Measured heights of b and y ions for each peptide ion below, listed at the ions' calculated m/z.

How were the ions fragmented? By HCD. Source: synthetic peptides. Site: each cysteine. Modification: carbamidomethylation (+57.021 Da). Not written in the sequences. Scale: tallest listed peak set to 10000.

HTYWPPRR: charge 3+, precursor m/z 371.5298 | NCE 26
175.119(2617) y(1)
214.640(101) y(3)^2
239.114(1453) b(2)
263.166(3667) y(4)^2
294.632(136) b(4)^2
331.220(277) y(2)
356.206(1798) y(5)^2
402.177(495) b(3)
428.273(1340) y(3)
437.738(3420) y(6)^2
469.735(127) b(7)^2
488.262(10000) y(7)^2
525.326(3792) y(4)
588.257(473) b(4)
711.405(420) y(5)

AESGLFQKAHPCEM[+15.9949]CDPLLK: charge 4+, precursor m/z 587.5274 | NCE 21
147.113(192) y(1)
201.087(2715) b(2)
235.670(79) y(4)^2
260.197(100) y(2)
288.119(122) b(3)
373.199(43) y(6)^2
373.281(17) y(3)
442.880(21) b(12)^3
446.717(51) y(7)^2
458.225(39) b(5)
470.334(1154) y(4)
485.894(85) b(13)^3
534.906(181) b(14)^3
535.275(428) b(10)^2
585.361(158) y(5)
591.254(22) y(9)^2
626.592(227) b(16)^3
630.628(119) y(15)^3
639.780(1045) y(10)^2
658.943(87) b(17)^3
668.323(88) y(16)^3
687.330(517) y(17)^3
716.341(10000) y(18)^3
728.338(167) b(13)^2
743.828(58) y(12)^2
745.391(186) y(6)
759.355(1172) y(19)^3
801.856(140) b(14)^2
807.875(66) y(13)^2
871.905(42) y(14)^2
892.427(28) y(7)
932.484(32) b(9)
939.384(64) b(16)^2
945.439(64) y(15)^2
1001.981(21) y(16)^2
1044.453(25) b(18)^2

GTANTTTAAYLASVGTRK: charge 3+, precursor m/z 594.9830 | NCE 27
147.113(740) y(1)
159.076(2725) b(2)
230.114(378) b(3)
324.195(224) y(6)^2
344.156(613) b(4)
359.714(526) y(7)^2
404.262(223) y(3)
416.256(338) y(8)^2
445.204(670) b(5)
461.283(1549) y(4)
497.788(432) y(9)^2
533.306(586) y(10)^2
560.352(717) y(5)
568.825(1833) y(11)^2
619.349(5244) y(12)^2
647.383(2225) y(6)
669.872(9751) y(13)^2
718.421(2448) y(7)
720.396(8545) y(14)^2
777.418(10000) y(15)^2
789.374(104) b(9)
812.936(8940) y(16)^2
818.918(135) b(17)^2
831.505(1138) y(8)
952.437(108) b(10)
994.568(998) y(9)
1065.605(656) y(10)
1136.642(430) y(11)
1237.690(340) y(12)

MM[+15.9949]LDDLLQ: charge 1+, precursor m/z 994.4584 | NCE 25
147.076(301) y(1)
260.160(537) y(2)
279.083(1915) b(2)
373.245(153) y(3)
392.167(1624) b(3)
488.271(206) y(4)
507.194(2622) b(4)
603.298(207) y(5)
622.221(5425) b(5)
716.383(948) y(6)
735.305(10000) b(6)
848.389(6538) b(7)
863.418(118) y(7)

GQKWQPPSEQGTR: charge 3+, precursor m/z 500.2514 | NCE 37
175.119(1627) y(1)
186.087(1456) b(2)
250.634(360) b(4)^2
276.167(167) y(2)
314.182(737) b(3)
314.664(215) b(5)^2
333.188(1870) y(3)
363.190(237) b(6)^2
387.691(2998) y(7)^2
436.217(5083) y(8)^2
455.233(125) b(8)^2
461.247(3098) y(4)
500.262(2028) b(4)
590.289(2141) y(5)
593.286(295) y(10)^2
612.294(302) b(11)^2
628.320(2014) b(5)
677.321(5532) y(6)
725.373(171) b(6)
774.374(10000) y(7)
871.427(3037) y(8)
999.485(133) y(9)
1185.565(83) y(10)

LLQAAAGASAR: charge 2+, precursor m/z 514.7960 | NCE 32
175.119(549) y(1)
227.175(2319) b(2)
246.156(236) y(2)
266.646(293) y(6)^2
302.164(156) y(7)^2
333.188(857) y(3)
355.234(1936) b(3)
401.712(320) y(9)^2
404.225(861) y(4)
426.271(608) b(4)
458.254(145) y(10)^2
461.247(5801) y(5)
497.308(231) b(5)
532.284(5596) y(6)
568.345(92) b(6)
603.321(7192) y(7)
625.367(24) b(7)
674.358(10000) y(8)
802.417(6890) y(9)
915.501(371) y(10)

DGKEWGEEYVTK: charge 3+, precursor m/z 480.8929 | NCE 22
147.113(6196) y(1)
248.160(3972) y(2)
255.650(1461) y(4)^2
308.640(1715) b(5)^2
337.151(2032) b(6)^2
347.229(3113) y(3)
401.672(3447) b(7)^2
413.203(740) y(7)^2
430.193(2593) b(4)
466.193(1165) b(8)^2
506.243(1075) y(8)^2
510.292(7031) y(4)
597.259(840) b(10)^2
616.273(2451) b(5)
634.812(2091) y(10)^2
639.335(10000) y(5)
663.322(2407) y(11)^2
673.294(2294) b(6)
768.377(2266) y(6)
802.337(2041) b(7)
825.399(2358) y(7)
931.379(1531) b(8)